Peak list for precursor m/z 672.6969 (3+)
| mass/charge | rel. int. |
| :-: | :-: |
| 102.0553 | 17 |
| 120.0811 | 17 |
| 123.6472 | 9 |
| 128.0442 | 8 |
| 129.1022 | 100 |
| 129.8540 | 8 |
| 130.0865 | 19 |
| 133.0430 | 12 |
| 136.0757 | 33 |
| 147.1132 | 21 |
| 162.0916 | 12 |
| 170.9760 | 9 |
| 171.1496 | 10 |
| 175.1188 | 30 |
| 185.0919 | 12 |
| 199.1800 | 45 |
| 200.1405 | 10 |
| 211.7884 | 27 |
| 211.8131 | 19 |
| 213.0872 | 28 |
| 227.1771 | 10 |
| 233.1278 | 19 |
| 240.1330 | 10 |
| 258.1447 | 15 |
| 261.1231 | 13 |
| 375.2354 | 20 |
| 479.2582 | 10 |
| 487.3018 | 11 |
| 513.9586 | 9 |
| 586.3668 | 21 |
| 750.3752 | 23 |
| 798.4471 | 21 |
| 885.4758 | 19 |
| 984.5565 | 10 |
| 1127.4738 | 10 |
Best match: EKNYGDLLVVSPDVGGVVR
Confidence in the match: very likely, 90%
Mods: none
Formula: C89H146N24O29
Theoretical neutral mass: 2015.0688 Da
Intensity explained: 26%
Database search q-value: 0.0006
Source protein: Ribose-phosphate pyrophosphokinase (prsA, Q0KEP8)
Annotation: immonium Y = 136.08 | y1 = 175.12 | y6 = 586.37 | y8 = 798.45 | y9 = 885.48 | a1 = 102.06 | b2 = 258.14 | y5 = 487.30 | b2-H2O = 240.13

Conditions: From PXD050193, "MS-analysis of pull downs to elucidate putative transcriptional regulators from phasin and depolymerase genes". Derived from Cupriavidus necator H16. Sample conditions: strain: Re2058/pCB113 (derived from H16); material: promoter pull-down eluate from crude protein extract; medium: mineral salts medium with canola oil and urea; treatment: promoter DNA pull-down. The proteins underwent trypsin digestion. What were the spectra measured on? Q Exactive HF. These are deconvoluted peaks, so an ion of higher charge, the precursor included, can appear at its 1+ m/z.